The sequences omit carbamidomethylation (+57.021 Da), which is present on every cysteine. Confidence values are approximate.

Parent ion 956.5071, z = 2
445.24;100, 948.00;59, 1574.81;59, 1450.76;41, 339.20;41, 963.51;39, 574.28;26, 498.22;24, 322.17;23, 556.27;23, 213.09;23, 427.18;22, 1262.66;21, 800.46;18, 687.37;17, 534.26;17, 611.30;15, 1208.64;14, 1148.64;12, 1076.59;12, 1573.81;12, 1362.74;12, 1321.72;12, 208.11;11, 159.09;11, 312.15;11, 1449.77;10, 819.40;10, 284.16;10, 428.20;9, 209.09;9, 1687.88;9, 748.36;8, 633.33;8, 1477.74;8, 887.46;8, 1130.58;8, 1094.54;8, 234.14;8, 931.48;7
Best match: QPIPDVDAIYLIEPNSK (confident)
Elemental formula: C87H138N20O28 | Calculated monoisotopic mass: 1910.9989 Da | Precursor mass error: +0.4 ppm | Explained intensity: 64% | Source protein: SLY1 protein (SMACR_07829, A0A8S8ZNL5) | Species: Sordaria macrospora | Precursor neutral mass: 1911.000 Da
Peak annotations: {"b2-H2O": 208.11, "b2-NH3": 209.09, "PD internal": 213.09, "y2": 234.14, "PDV internal": 312.15, "b3-NH3": 322.17, "b3": 339.20, "PDVD internal": 427.18, "y4": 445.24, "PDVDA internal": 498.22, "b5-NH3": 534.26, "y5-H2O": 556.27, "y5": 574.28, "PDVDAI internal": 611.30, "b6-NH3": 633.33, "y6": 687.37, "b7-NH3": 748.36, "y7": 800.46, "b9-H2O": 931.48, "y8": 963.51, "y9": 1076.59, "y11": 1262.66, "b13-H2O": 1449.77, "y14": 1573.81}

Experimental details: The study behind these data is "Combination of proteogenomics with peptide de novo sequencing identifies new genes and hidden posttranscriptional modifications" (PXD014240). Origin (species): Sordaria macrospora. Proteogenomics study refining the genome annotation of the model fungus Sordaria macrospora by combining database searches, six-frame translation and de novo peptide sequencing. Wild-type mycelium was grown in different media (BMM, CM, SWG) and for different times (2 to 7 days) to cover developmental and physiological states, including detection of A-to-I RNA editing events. Experimental condition: strain: R19027 (wild type); genotype: wild type; genome: PRJNA391581; material: mycelium; time: 7 days; medium: BMM liquid medium; method: trypsin digestion, pH 8. The peptides come from proteins digested with trypsin.